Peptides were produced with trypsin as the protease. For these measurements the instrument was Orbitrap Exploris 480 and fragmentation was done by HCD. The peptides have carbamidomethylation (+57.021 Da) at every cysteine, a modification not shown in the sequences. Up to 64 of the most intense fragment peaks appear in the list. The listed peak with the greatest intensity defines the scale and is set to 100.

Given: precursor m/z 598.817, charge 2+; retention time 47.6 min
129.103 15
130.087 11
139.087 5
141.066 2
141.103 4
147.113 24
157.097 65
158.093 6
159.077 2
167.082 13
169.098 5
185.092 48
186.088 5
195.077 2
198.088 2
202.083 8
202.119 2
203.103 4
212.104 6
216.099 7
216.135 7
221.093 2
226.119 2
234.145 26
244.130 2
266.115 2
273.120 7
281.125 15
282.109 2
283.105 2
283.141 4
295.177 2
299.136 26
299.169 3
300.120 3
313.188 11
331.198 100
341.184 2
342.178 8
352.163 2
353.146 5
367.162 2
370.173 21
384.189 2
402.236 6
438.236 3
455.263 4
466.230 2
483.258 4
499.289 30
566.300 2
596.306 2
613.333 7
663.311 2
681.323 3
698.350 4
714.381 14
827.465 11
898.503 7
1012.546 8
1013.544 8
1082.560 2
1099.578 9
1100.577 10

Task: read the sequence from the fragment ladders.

For precursor m/z 598.817 and charge 2+: neutral mass 1195.619 Da.

The y ladder begins at 19.018 (water plus a proton) and is read from the C-terminus:
y1 147.113: +128.095 = K
y2 234.145: +87.032 = S
y3 331.198: +97.053 = P
y4 402.236: +71.038 = A
y5 499.289: +97.053 = P
y6 613.333: +114.044 = N
y7 714.381: +101.048 = T
y8 827.465: +113.084 = L/I
y9 898.503: +71.038 = A
y10 1012.546: +114.043 = N
y11 1099.578: +87.032 = S
Spacing between the final y ion and MH+: 97.05 = P

Reading the b ions from the N-terminus, with a proton (1.007) as the start:
b2 185.092: +184.085 = a gap that fits P + S (order open)
b3 299.136: +114.044 = N
b4 370.173: +71.037 = A
b5 483.258: +113.085 = L/I
b7 698.350: +215.092 = a gap that fits N + T, or Q + S (order open)

PSNALTNPAPSK is the matched peptide, and its calculated mass is 1195.620 Da. The steps do not tell L from I, so the letters chosen there are not shown by the ladders.

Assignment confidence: 0.99
Peak assignments: 147.11 (y1), 234.15 (y2), 331.20 (y3), 402.24 (y4), 499.29 (y5), 613.33 (y6), 714.38 (y7), 827.47 (y8), 898.50 (y9), 1012.55 (y10), 1099.58 (y11), 185.09 (b2), 299.14 (b3), 370.17 (b4), 483.26 (b5), 698.35 (b7), 129.10 (y1-H2O), 130.09 (y1-NH3), 216.14 (y2-H2O), 313.19 (y3-H2O), 596.31 (y6-NH3), 1082.56 (y11-NH3), 167.08 (b2-H2O), 281.13 (b3-H2O), 282.11 (b3-NH3), 352.16 (b4-H2O), 353.15 (b4-NH3), 466.23 (b5-NH3), 566.30 (b6-H2O), 681.32 (b7-NH3), 157.10 (a2), 342.18 (a4), 455.26 (a5), 141.10 (internal-PA-CO), 158.09 (internal-NA-CO), 169.10 (internal-PA), 186.09 (internal-NA), 198.09 (internal-TN-H2O), 202.08 (internal-SN), 212.10 (internal-NP), 216.10 (internal-TN), 273.12 (internal-SNA), 283.14 (internal-NPA), 384.19 (internal-TNPA), 1013.54 (y10+i), 1100.58 (y11+i)